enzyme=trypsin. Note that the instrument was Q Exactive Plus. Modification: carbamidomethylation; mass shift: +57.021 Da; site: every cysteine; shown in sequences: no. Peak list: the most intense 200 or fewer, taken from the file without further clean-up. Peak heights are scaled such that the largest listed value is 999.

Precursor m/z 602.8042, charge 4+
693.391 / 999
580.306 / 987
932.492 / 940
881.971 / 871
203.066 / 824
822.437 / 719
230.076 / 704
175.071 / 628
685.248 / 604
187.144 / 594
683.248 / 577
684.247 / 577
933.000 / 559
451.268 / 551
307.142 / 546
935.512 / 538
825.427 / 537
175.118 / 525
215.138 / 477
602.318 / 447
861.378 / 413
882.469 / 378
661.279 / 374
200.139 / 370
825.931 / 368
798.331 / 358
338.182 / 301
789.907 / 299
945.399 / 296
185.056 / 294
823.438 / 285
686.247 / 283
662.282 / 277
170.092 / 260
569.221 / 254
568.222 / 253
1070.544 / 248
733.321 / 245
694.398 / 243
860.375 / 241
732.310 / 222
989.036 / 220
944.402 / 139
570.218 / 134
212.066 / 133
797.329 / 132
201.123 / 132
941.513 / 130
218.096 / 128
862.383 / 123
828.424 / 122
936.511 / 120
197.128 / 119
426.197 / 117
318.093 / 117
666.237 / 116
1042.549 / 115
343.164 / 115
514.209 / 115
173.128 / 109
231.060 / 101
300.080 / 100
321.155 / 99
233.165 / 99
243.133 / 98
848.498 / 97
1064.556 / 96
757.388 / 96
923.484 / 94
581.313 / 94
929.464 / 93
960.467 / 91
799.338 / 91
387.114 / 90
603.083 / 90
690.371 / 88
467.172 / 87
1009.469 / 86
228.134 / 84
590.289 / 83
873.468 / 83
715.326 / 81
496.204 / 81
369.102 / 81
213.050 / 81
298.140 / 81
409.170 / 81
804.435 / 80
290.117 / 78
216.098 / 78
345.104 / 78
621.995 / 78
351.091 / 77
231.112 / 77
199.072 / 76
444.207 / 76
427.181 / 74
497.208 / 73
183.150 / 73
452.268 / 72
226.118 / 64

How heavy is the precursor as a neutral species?
2407.188 Da, from (m/z − 1.00728) × 4.

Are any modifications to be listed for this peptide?
No, none to report.

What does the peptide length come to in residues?
Peptide length = 20 residues.

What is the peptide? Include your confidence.
1. SDDNLTLADRDKELELELYR, probability 99%

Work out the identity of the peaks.
175.118: y1+, 338.182: y2+, 451.268: y3+, 580.306: y4+, 693.391: y5+, 822.437: y6+, 935.512: y7+, 1064.556: y8+, 789.907: y12++, 825.427: y13++, 881.971: y14++, 932.492: y15++, 621.995: y15+++, 989.036: y16++, 203.066: b2+, 318.093: b3+, 321.155: y2-NH3+, 804.435: y6-H2O+, 923.484: y15-H2O++, 185.056: b2-H2O+, 300.080: b3-H2O+, 175.071: a2+, 187.144: internal-LT-CO, 197.128: internal-LT-H2O, 200.139: internal-NL-CO, 215.138: internal-LT, 228.134: internal-NL, 230.076: internal-DN, 231.060: internal-DD, 243.133: internal-EL, 345.104: internal-DDN, 444.207: internal-DNLT, 452.268: y3+ isotope, 581.313: y4+ isotope, 694.398: y5+ isotope, 823.438: y6+ isotope, 825.931: y13++ isotope, 882.469: y14++ isotope, 933.000: y15++ isotope, 936.511: y7+ isotope

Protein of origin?
High molecular weight rhoptry protein 3, putative (PBANKA_0416000, A0A509AKT5), residues 760 to 779.